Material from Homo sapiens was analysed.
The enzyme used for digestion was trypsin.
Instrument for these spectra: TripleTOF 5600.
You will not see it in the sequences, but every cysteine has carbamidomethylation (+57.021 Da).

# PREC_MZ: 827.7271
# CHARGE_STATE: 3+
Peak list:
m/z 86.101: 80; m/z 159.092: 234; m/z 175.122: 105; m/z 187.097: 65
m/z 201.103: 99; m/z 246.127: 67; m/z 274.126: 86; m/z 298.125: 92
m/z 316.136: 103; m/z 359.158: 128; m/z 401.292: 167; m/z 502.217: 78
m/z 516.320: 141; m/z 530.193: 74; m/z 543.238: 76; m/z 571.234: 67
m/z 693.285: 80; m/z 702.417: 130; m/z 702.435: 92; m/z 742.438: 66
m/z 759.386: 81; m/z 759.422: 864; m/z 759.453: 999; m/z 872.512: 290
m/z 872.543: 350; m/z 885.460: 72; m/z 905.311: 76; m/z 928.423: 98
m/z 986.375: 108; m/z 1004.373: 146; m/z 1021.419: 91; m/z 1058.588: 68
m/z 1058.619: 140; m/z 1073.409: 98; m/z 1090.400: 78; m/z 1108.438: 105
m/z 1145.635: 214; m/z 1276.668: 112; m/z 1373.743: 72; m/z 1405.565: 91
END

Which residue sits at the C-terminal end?
Arginine (R).

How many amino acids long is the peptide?
Residues: 22.

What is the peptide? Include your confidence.
WDNNYGDGVSPMSWIGSVDILR (prob. 99%)

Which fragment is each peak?
159.092  imm. W
175.122  y(1)
298.125  internal-SPM-H2O
316.136  internal-SPM
359.158  internal-DGVS
401.292  y(3)
502.217  internal-PMSW
516.320  y(4)
530.193  b(4)
702.417  y(6)
759.422  y(7)
872.512  y(8)
905.311  b(8)-NH3
1004.373  b(9)-NH3
1021.419  b(9)
1058.588  y(9)
1108.438  b(10)
1145.635  y(10)
1276.668  y(11)
1373.743  y(12)
1405.565  b(13)-H2O

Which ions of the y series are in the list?
y1, y3, y4, y6, y7, y8, y9, y10, y11 and y12.

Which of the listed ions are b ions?
b4, b9 and b10.